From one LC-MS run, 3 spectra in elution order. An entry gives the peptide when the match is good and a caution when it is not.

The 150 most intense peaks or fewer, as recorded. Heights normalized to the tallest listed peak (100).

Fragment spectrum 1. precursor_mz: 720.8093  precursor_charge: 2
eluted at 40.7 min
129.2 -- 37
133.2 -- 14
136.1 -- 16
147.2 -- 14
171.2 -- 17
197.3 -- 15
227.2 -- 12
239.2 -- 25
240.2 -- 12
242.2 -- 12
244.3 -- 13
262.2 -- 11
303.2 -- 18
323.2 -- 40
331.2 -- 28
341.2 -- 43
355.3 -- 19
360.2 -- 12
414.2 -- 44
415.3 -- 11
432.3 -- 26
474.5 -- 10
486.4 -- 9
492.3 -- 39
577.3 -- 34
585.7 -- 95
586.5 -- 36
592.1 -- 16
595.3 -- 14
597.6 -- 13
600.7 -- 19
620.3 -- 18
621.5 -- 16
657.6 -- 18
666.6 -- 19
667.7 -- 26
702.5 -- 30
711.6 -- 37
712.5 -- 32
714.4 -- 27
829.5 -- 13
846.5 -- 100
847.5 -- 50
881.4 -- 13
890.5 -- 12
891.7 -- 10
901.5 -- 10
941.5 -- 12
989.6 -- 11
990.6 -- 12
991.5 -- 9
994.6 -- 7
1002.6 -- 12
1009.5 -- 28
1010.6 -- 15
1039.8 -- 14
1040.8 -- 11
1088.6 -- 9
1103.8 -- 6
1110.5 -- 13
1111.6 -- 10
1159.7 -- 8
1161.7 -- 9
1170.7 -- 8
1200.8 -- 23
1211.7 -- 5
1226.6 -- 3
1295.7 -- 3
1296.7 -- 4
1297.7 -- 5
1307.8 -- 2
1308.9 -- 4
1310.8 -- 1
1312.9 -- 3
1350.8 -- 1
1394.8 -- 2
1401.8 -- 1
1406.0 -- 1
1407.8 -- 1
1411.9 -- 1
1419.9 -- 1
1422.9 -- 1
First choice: (+26)-SGC(cam)TYPEKPDFN
Certainty: 85%
Annotation:
y_7 846.5
y_7 iso1 847.5
b_4-H2O 414.2
y_4 492.3
prec-H2O++ 711.6
b_5-H2O 577.3
b_3 331.2
y_8 1009.5
b_4 432.3
a_3 303.2
y_5 620.3
b_2 171.2
imm. Y 136.1
y_8 iso1 1010.6
b_5 595.3
y_1 133.2
y_7-NH3 829.5
y_9 1110.5
b_4-H2O iso1 415.3
y_2-H2O 262.2
y_9 iso1 1111.6
b_10 1161.7

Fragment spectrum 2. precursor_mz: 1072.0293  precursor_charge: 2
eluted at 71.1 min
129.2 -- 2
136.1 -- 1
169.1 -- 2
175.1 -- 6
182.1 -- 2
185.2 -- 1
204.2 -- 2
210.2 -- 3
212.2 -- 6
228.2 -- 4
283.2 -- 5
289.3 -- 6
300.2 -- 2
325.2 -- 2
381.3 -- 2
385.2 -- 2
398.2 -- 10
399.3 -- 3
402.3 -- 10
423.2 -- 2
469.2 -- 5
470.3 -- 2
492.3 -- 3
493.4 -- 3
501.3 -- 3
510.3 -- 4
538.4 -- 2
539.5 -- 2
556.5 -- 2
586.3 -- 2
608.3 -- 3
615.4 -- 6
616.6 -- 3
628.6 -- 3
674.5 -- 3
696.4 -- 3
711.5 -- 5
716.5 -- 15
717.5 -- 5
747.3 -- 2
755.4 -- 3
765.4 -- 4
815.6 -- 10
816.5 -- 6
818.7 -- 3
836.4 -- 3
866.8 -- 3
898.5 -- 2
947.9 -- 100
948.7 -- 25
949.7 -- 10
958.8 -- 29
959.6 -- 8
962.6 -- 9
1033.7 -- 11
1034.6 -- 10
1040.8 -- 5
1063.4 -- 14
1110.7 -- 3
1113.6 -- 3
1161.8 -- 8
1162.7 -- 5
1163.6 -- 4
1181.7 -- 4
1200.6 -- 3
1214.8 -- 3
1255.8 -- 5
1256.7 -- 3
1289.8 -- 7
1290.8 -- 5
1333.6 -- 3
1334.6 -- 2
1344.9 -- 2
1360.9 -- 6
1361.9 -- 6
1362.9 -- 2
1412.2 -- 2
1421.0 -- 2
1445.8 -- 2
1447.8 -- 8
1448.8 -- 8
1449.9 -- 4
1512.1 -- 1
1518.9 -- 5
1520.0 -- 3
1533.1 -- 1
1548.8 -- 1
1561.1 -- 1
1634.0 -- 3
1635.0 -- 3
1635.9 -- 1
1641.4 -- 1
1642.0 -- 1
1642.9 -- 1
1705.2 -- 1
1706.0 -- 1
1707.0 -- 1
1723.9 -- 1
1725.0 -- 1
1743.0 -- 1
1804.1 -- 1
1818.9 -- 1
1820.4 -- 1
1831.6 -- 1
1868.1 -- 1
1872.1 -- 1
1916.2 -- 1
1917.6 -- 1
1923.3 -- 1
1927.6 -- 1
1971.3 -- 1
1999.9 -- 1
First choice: (ac)-ANPNADASAQQAFVTNVINR
Certainty: 75%
Annotation:
y_18++ 958.8
y_6 716.5
prec-H2O++ 1063.4
y_9 1033.7
y_7 815.6
y_3 402.3
y_8 962.6
y_10 1161.8
y_13 1447.8
y_13 iso1 1448.8
y_11 1289.8
y_1 175.1
y_2 289.3
y_5 615.4
y_12 1360.9
y_12 iso1 1361.9
y_7 iso1 816.5
y_10 iso1 1162.7
y_6 iso1 717.5
y_14 1518.9
y_11 iso1 1290.8
b_2 228.2
b_5 510.3
b_12 1181.7
b_8-H2O 765.4
y_14 iso1 1520.0
b_7 696.4
a_8 755.4
y_4 501.3
b_11 1110.7
y_15 iso1 1635.0
y_5 iso1 616.6
b_9-H2O 836.4
y_15 1634.0
b_2-H2O 210.2
b_6-NH3 608.3
b_5-NH3 493.4
b_5-H2O 492.3
b_3 325.2
b_17-H2O 1723.9
b_17-H2O iso1 1725.0

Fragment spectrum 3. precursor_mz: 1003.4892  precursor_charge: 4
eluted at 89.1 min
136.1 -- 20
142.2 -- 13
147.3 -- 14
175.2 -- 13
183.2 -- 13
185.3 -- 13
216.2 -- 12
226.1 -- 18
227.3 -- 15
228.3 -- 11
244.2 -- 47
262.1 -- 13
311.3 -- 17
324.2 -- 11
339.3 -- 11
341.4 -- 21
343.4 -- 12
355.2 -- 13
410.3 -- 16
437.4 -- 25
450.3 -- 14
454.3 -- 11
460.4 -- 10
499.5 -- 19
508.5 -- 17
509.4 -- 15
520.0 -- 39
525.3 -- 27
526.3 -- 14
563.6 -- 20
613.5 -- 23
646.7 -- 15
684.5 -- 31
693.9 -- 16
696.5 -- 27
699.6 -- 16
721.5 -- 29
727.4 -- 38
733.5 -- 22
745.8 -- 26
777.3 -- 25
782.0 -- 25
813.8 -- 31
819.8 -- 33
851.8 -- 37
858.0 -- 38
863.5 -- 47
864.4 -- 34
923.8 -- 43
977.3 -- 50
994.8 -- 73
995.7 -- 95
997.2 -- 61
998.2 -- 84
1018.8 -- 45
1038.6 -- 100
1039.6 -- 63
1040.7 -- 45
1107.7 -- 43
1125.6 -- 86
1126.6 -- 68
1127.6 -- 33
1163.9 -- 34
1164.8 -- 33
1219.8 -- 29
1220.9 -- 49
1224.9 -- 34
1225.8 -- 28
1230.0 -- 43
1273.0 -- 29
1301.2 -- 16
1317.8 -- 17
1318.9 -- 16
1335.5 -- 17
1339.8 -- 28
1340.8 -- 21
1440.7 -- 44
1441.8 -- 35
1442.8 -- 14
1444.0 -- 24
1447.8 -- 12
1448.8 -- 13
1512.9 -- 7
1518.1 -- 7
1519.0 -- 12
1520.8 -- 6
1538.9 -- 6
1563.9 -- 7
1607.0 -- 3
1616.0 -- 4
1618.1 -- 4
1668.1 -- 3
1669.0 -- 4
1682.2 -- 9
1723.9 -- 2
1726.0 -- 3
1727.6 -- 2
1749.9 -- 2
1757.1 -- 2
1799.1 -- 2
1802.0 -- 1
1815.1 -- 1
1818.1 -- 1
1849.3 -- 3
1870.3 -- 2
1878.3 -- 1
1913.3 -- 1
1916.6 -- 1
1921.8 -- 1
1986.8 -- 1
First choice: QDPLAPQAVFHSHSNIPEQVFNITDVSPAWAYSSEK with an M+1 precursor
Certainty: 55%
Could also be: QDPLAPQAVFHSHSN(deam)IPEQVFNITDVSPAWAYSSEK (prob. 15%); QDPLAPQAVFHSHSNIPEQVFN(deam)ITDVSPAWAYSSEK (prob. 10%)
Deamidation and a 13C precursor both add about 1 Da.
Annotation, assuming the first:
y_9 1038.6
y_10 1125.6
y_10 iso1 1126.6
y_9 iso1 1039.6
b_2 244.2
y_13 1440.7
y_9++ 520.0
y_13 iso1 1441.8
y_11 1224.9
y_6 684.5
y_12 1339.8
y_11 iso1 1225.8
b_5 525.3
b_4-NH3 437.4
b_21+++ 782.0
y_5 613.5
b_7-NH3 733.5
y_12 iso1 1340.8
b_3 341.4
y_10++ 563.6
imm. Y 136.1
b_5-NH3 508.5
b_12++ 646.7
y_1 147.3
y_4 450.3
a_2 216.2
b_3-NH3 324.2
b_4 454.3
y_15 iso1 1669.0
b_16-NH3 1726.0
y_15 1668.1

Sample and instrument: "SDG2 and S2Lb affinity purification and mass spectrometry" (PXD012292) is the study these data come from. Origin (species): Arabidopsis thaliana. Conditions of this sample: material: seedlings; time: 10 days old. For digestion, trypsin was used. Source instrument: Orbitrap Fusion. Fragment m/z values are accurate only to about 0.5.